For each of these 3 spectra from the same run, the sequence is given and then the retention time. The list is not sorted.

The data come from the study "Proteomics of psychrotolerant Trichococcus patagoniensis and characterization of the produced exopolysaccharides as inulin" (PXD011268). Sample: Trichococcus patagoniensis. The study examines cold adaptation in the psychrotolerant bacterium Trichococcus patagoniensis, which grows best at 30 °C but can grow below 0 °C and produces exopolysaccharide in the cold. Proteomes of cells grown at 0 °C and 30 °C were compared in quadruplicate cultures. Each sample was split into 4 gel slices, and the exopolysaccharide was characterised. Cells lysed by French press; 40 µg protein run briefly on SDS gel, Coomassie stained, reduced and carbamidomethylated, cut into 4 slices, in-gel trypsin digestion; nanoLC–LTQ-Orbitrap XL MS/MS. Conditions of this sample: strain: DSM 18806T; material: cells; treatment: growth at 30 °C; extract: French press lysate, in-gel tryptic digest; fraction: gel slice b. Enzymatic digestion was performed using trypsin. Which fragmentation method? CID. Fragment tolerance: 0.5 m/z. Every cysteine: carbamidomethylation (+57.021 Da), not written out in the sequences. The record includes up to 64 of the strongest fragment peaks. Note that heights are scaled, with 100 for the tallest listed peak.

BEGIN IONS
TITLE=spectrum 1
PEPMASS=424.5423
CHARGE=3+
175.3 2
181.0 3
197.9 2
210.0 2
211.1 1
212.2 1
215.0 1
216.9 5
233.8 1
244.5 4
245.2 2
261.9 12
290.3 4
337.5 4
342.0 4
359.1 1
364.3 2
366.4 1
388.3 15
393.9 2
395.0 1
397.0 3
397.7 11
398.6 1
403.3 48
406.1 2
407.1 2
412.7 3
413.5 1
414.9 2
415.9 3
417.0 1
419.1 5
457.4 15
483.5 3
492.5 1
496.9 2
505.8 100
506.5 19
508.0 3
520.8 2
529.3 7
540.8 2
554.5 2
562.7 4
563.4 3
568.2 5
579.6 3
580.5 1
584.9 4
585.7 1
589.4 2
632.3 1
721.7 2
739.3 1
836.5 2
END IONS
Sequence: M[+15.9949]NPPLRGAEDR, probability 99%
Fragment annotation: 505.8 y(9)++ | 457.4 y(8)++ | 261.9 b(2) | 419.1 y(3) | 562.7 y(10)++ | 290.3 y(2)
RT: 10.8 min

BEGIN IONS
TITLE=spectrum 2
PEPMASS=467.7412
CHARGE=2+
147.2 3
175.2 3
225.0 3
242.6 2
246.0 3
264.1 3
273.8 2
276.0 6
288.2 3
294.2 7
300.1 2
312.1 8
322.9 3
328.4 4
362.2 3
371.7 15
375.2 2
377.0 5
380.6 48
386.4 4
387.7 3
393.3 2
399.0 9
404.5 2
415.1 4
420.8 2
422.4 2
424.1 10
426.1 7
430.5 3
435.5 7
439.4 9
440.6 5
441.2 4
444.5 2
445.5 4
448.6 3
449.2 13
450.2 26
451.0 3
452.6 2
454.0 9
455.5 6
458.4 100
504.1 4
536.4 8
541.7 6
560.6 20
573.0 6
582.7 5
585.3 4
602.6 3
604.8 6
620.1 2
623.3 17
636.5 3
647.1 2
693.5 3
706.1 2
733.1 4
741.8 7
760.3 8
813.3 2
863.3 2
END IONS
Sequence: SSHSFTIR, probability 99%
Fragment annotation: 458.4 parent-H2O++ | 380.6 y(6)++ or b(7)++ | 623.3 y(5) | 371.7 y(6)-H2O++ or b(7)-H2O++ | 424.1 y(7)++ | 399.0 b(4) | 312.1 b(3) | 288.2 y(2)
RT: 16.3 min

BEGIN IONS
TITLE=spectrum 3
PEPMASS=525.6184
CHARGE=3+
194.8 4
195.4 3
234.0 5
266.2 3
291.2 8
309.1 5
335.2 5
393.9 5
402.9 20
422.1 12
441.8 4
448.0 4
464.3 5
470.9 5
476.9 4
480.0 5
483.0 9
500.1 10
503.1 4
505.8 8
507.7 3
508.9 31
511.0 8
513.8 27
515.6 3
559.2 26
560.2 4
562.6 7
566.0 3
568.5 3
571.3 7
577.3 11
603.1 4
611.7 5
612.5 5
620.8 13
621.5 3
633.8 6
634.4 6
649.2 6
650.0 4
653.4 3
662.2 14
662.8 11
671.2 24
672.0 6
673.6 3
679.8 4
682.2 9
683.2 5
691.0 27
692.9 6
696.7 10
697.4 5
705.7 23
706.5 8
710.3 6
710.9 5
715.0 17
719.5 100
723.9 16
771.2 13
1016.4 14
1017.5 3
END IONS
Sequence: HGNLHPDRITVTSK, probability 99%
Fragment annotation: 719.5 y(13)++ | 508.9 y(9)++ | 691.0 y(12)++ | 559.2 b(5) | 671.2 b(12)++ | 705.7 b(13)-H2O++ | 402.9 y(7)++ | 715.0 b(13)++ | 1016.4 y(9) | 662.2 b(12)-H2O++ | 771.2 b(7) | 620.8 b(11)++ | 422.1 b(4) | 577.3 y(10)++ | 500.1 y(9)-NH3++ or y(9)-H2O++ | 571.3 b(10)++ | 633.8 y(11)++ | 335.2 y(3) | 234.0 y(2) | 464.3 b(8)++ | 309.1 b(3) | 560.2 b(5) M+1 | 1017.5 y(9) M+1
RT: 12.7 min